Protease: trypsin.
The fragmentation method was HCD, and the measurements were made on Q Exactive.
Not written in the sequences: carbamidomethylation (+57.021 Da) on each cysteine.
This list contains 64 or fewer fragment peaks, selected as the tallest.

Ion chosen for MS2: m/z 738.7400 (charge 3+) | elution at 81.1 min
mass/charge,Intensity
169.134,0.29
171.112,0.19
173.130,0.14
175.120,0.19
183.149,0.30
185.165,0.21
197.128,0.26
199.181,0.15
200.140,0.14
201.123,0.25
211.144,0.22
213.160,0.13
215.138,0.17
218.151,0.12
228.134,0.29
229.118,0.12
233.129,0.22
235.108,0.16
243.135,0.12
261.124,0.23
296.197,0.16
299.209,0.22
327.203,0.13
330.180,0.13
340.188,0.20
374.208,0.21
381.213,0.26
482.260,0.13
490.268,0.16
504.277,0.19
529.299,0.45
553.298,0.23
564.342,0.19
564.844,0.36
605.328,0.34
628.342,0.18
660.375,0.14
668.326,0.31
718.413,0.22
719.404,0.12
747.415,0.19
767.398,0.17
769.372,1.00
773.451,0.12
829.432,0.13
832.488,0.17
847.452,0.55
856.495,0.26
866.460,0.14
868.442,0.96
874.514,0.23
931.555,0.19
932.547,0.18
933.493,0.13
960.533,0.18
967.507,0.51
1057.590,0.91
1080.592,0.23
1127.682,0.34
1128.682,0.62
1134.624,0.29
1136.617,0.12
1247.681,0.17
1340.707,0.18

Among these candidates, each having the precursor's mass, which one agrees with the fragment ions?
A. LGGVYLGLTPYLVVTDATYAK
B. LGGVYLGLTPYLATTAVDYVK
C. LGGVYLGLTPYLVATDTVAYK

A, i.e. LGGVYLGLTPYLVVTDATYAK. Looking at matched b and y ions, we get 18 for A, 12 for B and 14 for C.

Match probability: 0.99
Matched peaks:
  769.372 y7
  868.442 y8
  967.507 y9
  668.326 y6
  228.134 b3
  1134.624 b11
  856.495 b9-H2O
  381.213 y3
  201.123 y2-NH3
  553.298 y5
  1080.592 y10
  874.514 b9
  299.209 a4
  374.208 int(PYL)
  171.112 b2
  1340.707 y12
  490.268 b5
  660.375 b7
  200.140 a3
  482.260 y4
  327.203 b4
  218.151 y2
  773.451 b8
Another precursor seems to contribute: SSFESMFDEVPIELTVTER (3+), giving y1 175.120, y4 504.277, y5 605.328, y6 718.413, y7 847.452, y8 960.533, y9 1057.590